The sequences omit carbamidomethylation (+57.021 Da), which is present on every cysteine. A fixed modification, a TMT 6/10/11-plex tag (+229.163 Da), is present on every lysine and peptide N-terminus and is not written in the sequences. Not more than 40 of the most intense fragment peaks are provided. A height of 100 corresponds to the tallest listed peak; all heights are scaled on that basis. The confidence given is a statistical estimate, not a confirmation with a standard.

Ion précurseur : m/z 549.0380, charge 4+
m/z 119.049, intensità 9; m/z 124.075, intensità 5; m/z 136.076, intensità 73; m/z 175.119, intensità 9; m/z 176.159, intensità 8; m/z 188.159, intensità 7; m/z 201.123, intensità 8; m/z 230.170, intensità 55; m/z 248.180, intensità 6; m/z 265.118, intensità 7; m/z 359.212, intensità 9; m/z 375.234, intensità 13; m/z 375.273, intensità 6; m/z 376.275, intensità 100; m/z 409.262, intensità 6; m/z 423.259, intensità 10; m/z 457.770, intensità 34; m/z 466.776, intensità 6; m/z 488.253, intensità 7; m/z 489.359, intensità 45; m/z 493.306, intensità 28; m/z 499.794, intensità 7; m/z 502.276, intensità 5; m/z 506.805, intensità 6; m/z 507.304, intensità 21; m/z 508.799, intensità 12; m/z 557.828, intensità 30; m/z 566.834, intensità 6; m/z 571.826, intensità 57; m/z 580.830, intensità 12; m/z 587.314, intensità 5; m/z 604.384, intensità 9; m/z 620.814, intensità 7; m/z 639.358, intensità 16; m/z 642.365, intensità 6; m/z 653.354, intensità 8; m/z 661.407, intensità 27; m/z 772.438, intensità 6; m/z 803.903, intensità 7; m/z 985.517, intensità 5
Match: EEKS(ph)VEYEGDLK
Assignment confidence: 0.99
Formula: C85[13C]12H157N17[15N]3O34P | Cleavages seen: 8 of 11 | Organism: Homo sapiens | Measured neutral mass: 2192.123 Da | Order not shown by the fragments: S4-E6, Y7-E8
Labelled peaks: 136.076 imm(Y); 230.170 intact tag; 359.212 b1; 376.275 y1; 423.259 b3^2+; 457.770 b4-H3PO4^2+; 488.253 b2; 489.359 y2; 507.304 b5-H3PO4^2+; 571.826 b6-H3PO4^2+; 604.384 y3; 620.814 b6^2+; 653.354 b7-H3PO4^2+; 661.407 y4; 772.438 y5-H2O; 803.903 b10-H3PO4^2+

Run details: Sampled organism(s): Homo sapiens. Conditions of this sample: strain: KKU-213; material: biliary tract cancer cells; extract: IMAC phosphopeptide enrichment. Digested with trypsin. MS/MS acquired on Q Exactive.